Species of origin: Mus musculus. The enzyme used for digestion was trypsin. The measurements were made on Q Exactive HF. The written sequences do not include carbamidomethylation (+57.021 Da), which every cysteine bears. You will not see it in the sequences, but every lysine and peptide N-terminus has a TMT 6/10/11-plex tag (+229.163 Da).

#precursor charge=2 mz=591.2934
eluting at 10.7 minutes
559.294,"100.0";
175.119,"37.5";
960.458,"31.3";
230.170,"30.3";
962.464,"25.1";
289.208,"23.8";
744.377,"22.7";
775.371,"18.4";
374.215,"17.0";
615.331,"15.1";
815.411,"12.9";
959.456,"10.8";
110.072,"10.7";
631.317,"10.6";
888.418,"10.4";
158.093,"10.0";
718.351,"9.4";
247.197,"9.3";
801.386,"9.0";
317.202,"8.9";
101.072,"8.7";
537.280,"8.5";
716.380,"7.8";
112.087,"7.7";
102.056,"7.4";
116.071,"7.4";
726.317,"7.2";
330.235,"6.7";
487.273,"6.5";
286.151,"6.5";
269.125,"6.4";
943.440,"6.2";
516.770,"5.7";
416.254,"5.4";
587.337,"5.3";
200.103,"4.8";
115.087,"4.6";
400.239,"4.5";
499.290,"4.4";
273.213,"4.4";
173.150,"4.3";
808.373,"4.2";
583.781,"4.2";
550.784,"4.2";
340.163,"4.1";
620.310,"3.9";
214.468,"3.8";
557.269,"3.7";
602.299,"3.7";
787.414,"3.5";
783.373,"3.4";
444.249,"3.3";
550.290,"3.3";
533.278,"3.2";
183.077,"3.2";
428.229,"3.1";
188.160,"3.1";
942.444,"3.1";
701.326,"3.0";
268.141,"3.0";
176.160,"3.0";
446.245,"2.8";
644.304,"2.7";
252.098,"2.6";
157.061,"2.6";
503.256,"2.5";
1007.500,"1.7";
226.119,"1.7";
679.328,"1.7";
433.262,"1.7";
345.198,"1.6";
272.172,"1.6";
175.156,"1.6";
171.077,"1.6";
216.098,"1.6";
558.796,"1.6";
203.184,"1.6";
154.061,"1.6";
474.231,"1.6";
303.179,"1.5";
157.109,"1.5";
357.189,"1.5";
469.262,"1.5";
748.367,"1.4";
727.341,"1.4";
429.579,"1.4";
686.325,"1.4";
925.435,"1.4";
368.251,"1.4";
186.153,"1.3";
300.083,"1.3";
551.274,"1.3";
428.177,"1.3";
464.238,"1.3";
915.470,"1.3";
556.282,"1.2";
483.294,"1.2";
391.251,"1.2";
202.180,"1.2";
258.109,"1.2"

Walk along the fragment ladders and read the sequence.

The precursor is at m/z 591.2934, its charge is 2+, and its neutral mass is 1180.572 Da.

With water plus a proton (19.018) as the starting point, the y ladder from the C-terminus reads:
y1 175.119: +156.101 = R
y2 303.179: +128.060 = Q
y3 374.215: +71.036 = A
y4 503.256: +129.041 = E
y5 631.317: +128.061 = Q
y6 718.351: +87.034 = S
Last y ion to whole peptide (MH+): 463.23 = a gap that may be M(+15.99) + S, after taking off the terminal +229.16 (this step gives no order)

b-ion series, N-terminus onward, starting at 1.007 (a proton):
b1 317.202: +316.195 = S with the terminal +229.16
b2 464.238: +147.036 = M(+15.99)
b3 551.274: +87.036 = S
b4 679.328: +128.054 = Q
b5 808.373: +129.045 = E
From the last b ion to the whole peptide (MH+ - H2O): 355.20 = unidentified residues

The peptide SM(ox)SQEAQR is the match, with a theoretical mass of 1180.571 Da.

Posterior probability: 0.99
Fragment annotation: 101.072: Imm-Q, 102.056: Imm-E, 112.087: Imm-R-NH3, 157.109: y1-H2O+, 158.093: y1-NH3+, 175.119: y1+, 230.170: intact tag, 286.151: y2-NH3+, 289.208: a1+, 303.179: y2+, 317.202: b1+, 357.189: y3-NH3+, 374.215: y3+, 400.239: b2-CH4SO+, 464.238: b2+, 487.273: b3-CH4SO+, 503.256: y4+, 551.274: b3+, 559.294: prec-CH4SO++, 615.331: b4-CH4SO+, 631.317: y5+, 679.328: b4+, 701.326: y6-NH3+, 718.351: y6+, 744.377: b5-CH4SO+, 801.386: y7-CH4SO+, 808.373: b5+, 815.411: b6-CH4SO+